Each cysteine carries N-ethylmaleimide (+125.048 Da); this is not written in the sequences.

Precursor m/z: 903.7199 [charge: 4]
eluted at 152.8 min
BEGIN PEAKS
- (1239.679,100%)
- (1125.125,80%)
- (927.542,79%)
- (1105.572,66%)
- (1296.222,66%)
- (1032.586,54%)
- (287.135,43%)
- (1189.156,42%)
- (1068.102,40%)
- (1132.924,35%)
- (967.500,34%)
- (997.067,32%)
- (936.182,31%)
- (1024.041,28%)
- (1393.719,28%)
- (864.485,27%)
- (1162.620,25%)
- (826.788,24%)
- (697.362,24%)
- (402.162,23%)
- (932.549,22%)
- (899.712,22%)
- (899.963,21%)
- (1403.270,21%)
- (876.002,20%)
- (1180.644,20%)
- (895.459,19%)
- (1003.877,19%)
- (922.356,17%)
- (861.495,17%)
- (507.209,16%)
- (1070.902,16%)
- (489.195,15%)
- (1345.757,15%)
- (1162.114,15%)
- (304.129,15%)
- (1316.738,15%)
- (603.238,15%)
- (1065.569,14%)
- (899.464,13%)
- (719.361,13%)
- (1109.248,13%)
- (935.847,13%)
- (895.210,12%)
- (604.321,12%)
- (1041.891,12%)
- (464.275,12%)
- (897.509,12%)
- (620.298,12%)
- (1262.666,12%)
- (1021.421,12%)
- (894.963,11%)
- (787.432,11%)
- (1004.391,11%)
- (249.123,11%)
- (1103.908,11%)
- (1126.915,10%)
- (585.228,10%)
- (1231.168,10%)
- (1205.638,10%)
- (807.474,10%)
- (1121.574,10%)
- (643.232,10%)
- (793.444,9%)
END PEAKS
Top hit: SQADSNGFDVLTQNAAEIHALISSSKPLITWAAR, firm, 99%
PTMs: none | Calculated monoisotopic mass: 3610.8380 Da | Explained intensity: 71% | Precursor neutral mass: 3610.850 Da | Residues whose order the peaks leave open: S1-Q2, G7-F8, A20-I22, S23-K26, P27-I29, T30-R34
Fragment assignments:
BEGIN PEAKS
- (1239.679,100%) "y23++"
- (1125.125,80%) "y21++"
- (927.542,79%) "y8"
- (1105.572,66%) "none"
- (1296.222,66%) "y24++"
- (1032.586,54%) "y19++"
- (287.135,43%) "b3"
- (1189.156,42%) "y22++"
- (1068.102,40%) "y20++"
- (1132.924,35%) "y32+++"
- (967.500,34%) "none"
- (997.067,32%) "y18++"
- (936.182,31%) "y26+++ isotope"
- (1024.041,28%) "none"
- (1393.719,28%) "none"
- (864.485,27%) "y24+++"
- (1162.620,25%) "none"
- (826.788,24%) "y23+++"
- (697.362,24%) "none"
- (402.162,23%) "b4"
- (932.549,22%) "y17++"
- (899.712,22%) "p-NH3++++ isotope"
- (899.963,21%) "p-NH3++++ 2nd isotope"
- (1403.270,21%) "y26++"
- (876.002,20%) "y16++"
- (1180.644,20%) "y22-NH3++"
- (895.459,19%) "none"
- (1003.877,19%) "y28+++"
- (922.356,17%) "b9"
- (861.495,17%) "none"
- (507.209,16%) "none"
- (1070.902,16%) "y30+++"
- (489.195,15%) "b5"
- (1345.757,15%) "y25++"
- (1162.114,15%) "none"
- (304.129,15%) "none"
- (1316.738,15%) "y12"
- (603.238,15%) "b6"
- (1065.569,14%) "none"
- (899.464,13%) "p-NH3++++"
- (719.361,13%) "none"
- (1109.248,13%) "y31+++"
- (935.847,13%) "y26+++"
- (895.210,12%) "none"
- (604.321,12%) "y5"
- (1041.891,12%) "y29+++"
- (464.275,12%) "y8++"
- (897.509,12%) "y25+++"
- (620.298,12%) "none"
- (1262.666,12%) "none"
- (1021.421,12%) "b10"
- (894.963,11%) "none"
- (787.432,11%) "none"
- (1004.391,11%) "b10-NH3"
- (249.123,11%) "none"
- (1103.908,11%) "none"
- (1126.915,10%) "none"
- (585.228,10%) "b6-H2O"
- (1231.168,10%) "y23-NH3++"
- (1205.638,10%) "none"
- (807.474,10%) "y15++"
- (1121.574,10%) "none"
- (643.232,10%) "b7-NH3"
- (793.444,9%) "none"
END PEAKS

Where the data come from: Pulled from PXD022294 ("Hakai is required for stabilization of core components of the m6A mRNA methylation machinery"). Species: Drosophila melanogaster. Sample details: strain: S2R+; material: cells; silac mix: Hakai knockdown (heavy) vs lacZ control knockdown (light), forward. The digestion used trypsin. Acquisition: HCD on Q Exactive Plus.